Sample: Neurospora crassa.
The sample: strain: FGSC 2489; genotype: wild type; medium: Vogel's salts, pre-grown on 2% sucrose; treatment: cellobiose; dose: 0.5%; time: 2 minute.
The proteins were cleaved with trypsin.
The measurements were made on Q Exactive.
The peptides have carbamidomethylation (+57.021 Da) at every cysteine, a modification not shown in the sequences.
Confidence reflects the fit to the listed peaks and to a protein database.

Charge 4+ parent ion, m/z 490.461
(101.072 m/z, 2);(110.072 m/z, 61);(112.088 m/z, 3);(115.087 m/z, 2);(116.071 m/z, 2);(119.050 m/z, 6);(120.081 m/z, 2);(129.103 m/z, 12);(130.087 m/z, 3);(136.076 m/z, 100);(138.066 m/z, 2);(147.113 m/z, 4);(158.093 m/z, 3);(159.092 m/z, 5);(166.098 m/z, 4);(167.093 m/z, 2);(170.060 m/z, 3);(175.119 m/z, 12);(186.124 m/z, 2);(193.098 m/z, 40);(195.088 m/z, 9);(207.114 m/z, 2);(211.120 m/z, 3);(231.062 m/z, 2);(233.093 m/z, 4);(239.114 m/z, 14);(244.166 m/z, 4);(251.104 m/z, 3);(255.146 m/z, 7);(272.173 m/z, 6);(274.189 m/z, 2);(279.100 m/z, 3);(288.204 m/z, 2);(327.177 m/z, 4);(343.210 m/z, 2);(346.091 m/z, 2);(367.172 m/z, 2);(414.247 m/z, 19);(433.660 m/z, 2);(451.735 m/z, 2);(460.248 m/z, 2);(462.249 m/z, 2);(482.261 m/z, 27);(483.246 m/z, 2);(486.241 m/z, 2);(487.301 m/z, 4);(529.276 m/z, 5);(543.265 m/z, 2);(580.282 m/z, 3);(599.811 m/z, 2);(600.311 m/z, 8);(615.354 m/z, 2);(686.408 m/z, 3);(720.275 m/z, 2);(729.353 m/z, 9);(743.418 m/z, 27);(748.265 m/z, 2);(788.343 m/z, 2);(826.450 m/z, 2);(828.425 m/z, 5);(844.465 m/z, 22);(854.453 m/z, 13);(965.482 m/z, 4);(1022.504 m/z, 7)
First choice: GYYDDDAHGHVEADAAPR (firm, 99%)
PTMs: none
Elemental formula: C83H115N25O31
Calculated mass: 1957.8191 Da
Explained intensity: 61%
Cleavages seen: 12 of 17
Organism: Neurospora crassa
Marked peaks:
110.072,imm(H)
112.088,imm(R-NH3)
136.076,imm(Y)
158.093,y1-NH3
167.093,int(HG-CO)
175.119,y1
193.098,a2
195.088,int(HG)
231.062,int(DD)
251.104,int(YD-CO)
255.146,y2-NH3
272.173,y2
279.100,int(YD)
343.210,y3
346.091,int(DDD)
414.247,y4
483.246,y9++
529.276,y5
580.282,y11++
600.311,y6
729.353,y7
788.343,y15++
828.425,y8
965.482,y9
1022.504,y10